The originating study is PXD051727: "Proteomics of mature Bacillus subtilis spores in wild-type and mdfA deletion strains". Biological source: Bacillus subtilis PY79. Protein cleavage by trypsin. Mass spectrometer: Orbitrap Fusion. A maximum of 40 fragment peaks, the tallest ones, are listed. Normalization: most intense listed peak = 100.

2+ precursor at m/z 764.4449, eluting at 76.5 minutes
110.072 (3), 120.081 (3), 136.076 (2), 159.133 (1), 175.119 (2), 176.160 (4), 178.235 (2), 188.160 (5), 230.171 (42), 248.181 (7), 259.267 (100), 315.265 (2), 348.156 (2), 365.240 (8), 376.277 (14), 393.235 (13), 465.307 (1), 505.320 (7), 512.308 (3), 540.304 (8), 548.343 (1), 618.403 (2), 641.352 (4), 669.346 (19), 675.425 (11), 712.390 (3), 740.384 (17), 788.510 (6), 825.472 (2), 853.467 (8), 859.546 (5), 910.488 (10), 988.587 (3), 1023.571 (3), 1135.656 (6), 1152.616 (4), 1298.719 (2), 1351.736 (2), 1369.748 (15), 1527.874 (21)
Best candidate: [+229.1629]-YFEALGLEK[+229.1629] - 0.99
Modifications: a TMT 6/10/11-plex tag on the N-terminus and a TMT 6/10/11-plex tag on K9
Elemental formula: C67[13C]8H116N12[15N]2O19
Calculated mass: 1526.8750 Da
Explained intensity: 55%
Species: Bacillus subtilis
Measured neutral mass: 1526.875 Da
Order not shown by the fragments: none
Fragment assignments:
y_1 376.28
y_2 505.32
y_3 618.40
y_4 675.43
y_5 788.51
y_6 859.55
y_7 988.59
y_8 1135.66
b_1 393.24
b_2 540.30
b_3 669.35
b_4 740.38
b_5 853.47
b_6 910.49
b_7 1023.57
b_8 1152.62
a_1 365.24
a_2 512.31
a_3 641.35
a_4 712.39
a_5 825.47
internal FEA 348.16
Imm-F 120.08
Imm-Y 136.08
cleaved tag 230.17